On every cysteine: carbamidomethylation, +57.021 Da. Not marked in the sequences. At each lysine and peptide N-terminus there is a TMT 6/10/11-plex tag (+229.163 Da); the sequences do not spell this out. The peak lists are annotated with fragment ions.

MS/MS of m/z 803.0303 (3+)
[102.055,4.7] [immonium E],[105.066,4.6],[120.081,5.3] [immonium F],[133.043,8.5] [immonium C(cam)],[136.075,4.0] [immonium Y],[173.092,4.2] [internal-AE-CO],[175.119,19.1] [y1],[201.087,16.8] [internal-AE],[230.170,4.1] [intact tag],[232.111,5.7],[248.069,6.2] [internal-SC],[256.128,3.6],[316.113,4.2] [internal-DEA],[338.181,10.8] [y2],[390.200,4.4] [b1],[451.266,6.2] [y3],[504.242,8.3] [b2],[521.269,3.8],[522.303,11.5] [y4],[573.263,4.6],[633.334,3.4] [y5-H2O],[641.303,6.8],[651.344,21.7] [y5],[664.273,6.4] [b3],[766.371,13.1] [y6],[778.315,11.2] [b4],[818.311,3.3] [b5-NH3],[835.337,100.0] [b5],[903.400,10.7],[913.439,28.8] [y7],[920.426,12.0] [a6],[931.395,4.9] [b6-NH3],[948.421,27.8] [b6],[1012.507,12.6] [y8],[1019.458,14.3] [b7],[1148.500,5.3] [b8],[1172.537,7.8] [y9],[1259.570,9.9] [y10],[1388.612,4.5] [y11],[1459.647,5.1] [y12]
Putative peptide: CNCNGLAESCVFDEALYR
Certainty: almost certain, 99%
Formula: C97[13C]4H156N27[15N]O34S3
Calculated mass: 2406.0605 Da
Error: +3.5 ppm
Share of listed intensity explained: 91%
Bond coverage: 17 of 17
Protein: Laminin subunit gamma-1 (NEMVEDRAFT_v1g119462, A7SIF3)
Protein's organism: Nematostella vectensis

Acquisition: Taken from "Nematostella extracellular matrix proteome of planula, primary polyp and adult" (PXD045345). The sample material stems from Nematostella vectensis. Conditions of this sample: material: decellularized mesoglea (extracellular matrix). Protein cleavage by trypsin. Instrument | Q Exactive.